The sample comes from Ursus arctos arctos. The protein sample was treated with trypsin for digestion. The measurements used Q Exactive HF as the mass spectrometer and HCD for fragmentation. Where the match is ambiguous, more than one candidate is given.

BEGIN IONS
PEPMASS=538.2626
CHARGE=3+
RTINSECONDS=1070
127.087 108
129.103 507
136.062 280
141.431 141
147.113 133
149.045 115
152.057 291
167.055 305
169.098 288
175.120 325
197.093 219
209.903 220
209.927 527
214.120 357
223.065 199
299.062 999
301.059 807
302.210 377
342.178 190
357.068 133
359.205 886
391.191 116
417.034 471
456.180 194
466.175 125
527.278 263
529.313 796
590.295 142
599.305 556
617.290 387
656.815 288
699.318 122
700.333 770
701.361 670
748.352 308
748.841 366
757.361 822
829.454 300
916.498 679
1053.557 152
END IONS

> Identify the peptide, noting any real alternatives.
VNSDGSHSKGDGIPSR [very strong, 99%]

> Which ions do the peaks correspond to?
mz,ion
175.120,y1
197.093,b2-NH3
214.120,b2
342.178,y3-NH3
359.205,y3
456.180,b5-NH3
527.278,y10++
529.313,y5
590.295,y12-H2O++
599.305,y12++
656.815,y13++
700.333,y14++
701.361,y7
748.352,y15-H2O++
748.841,y15-NH3++
757.361,y15++
829.454,y8
916.498,y9
1053.557,y10

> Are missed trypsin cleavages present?
n = 1; after K9.